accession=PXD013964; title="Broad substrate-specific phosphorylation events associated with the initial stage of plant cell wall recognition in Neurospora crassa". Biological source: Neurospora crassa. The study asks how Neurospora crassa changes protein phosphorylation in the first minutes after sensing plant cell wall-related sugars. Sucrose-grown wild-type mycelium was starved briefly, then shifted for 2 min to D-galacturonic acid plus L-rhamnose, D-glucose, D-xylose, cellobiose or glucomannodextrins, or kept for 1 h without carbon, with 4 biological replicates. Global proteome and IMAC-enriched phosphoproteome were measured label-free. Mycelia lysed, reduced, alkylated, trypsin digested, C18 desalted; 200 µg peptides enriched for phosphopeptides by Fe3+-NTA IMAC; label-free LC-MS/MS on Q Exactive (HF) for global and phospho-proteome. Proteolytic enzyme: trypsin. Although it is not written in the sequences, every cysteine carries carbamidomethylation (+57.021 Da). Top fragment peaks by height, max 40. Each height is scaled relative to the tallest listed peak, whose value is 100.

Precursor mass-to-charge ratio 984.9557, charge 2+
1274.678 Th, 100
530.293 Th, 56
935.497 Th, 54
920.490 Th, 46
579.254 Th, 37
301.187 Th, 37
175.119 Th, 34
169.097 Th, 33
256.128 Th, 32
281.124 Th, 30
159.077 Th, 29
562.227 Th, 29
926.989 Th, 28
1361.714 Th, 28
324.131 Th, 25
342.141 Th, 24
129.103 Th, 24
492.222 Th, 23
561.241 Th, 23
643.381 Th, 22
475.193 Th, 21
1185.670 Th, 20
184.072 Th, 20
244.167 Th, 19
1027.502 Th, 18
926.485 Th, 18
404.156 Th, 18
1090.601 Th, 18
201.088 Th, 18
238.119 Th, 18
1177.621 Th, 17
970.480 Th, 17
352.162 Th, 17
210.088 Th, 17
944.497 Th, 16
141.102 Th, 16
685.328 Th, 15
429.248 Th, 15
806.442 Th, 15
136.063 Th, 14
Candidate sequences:
1. GTS(+79.97)NPASPSGLNYITQGPK [90%]
2. GTSNPAS(+79.97)PSGLNYITQGPK [5%]
Mods: phosphorylation on S3
Calculated mass: 1967.8990 Da
Mass error: -1.1 ppm
Backbone bonds with an ion: 12 of 18
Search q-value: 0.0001
Taxon: Neurospora crassa
Precursor neutral mass: 1967.897 Da
Interpreted peaks for the leading candidate: y12 1274.678 | y5 530.293 | y8 920.490 | y3 301.187 | PA internal 169.097 | PAS internal 256.128 | b2 159.077 | y13 1361.714 | b4-H3PO4 342.141 | y1-H2O 129.103 | y6 643.381 | y2 244.167 | y10 1090.601 | PAS-H2O internal 238.119 | y11 1177.621 | PA-CO internal 141.102 | y4 429.248 | y7 806.442